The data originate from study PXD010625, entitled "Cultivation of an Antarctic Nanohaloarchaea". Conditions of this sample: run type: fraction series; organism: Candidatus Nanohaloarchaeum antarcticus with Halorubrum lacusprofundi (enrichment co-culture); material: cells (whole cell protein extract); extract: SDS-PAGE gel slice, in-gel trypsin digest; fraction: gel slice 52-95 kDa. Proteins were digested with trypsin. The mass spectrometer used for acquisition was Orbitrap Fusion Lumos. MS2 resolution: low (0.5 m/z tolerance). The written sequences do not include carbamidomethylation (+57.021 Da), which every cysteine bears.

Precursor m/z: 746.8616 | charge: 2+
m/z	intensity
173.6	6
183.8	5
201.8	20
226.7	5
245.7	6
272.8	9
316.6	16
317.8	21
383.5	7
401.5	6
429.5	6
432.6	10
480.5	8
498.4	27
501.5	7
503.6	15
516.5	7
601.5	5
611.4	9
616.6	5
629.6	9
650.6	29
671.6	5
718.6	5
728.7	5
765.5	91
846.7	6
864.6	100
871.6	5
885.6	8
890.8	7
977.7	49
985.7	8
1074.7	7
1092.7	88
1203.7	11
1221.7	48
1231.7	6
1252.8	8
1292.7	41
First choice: EAAEDLVDFADGLK, firm, 99%
Modified residues: none
Precursor mass error: -0.4 ppm
Backbone bonds with an ion: 9 of 13
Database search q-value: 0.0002
Order not fixed by the main ion series: E1-A2, D11-K14
Assigned peaks: b(4) = 401.5 | y(4) = 432.6 | y(9)-H2O(2+) = 480.5 | b(5)-H2O = 498.4 | y(5) = 503.6 | b(5) = 516.5 | a(6) = 601.5 | b(6)-H2O or y(11)(2+) = 611.4 | b(6) = 629.6 | y(6) = 650.6 | b(7) = 728.7 | y(7) = 765.5 | y(8)-H2O = 846.7 | y(8) = 864.6 | y(9) = 977.7 | y(10)-H2O = 1074.7 | y(10) = 1092.7 | y(11)-H2O = 1203.7 | y(11) = 1221.7 | y(12) = 1292.7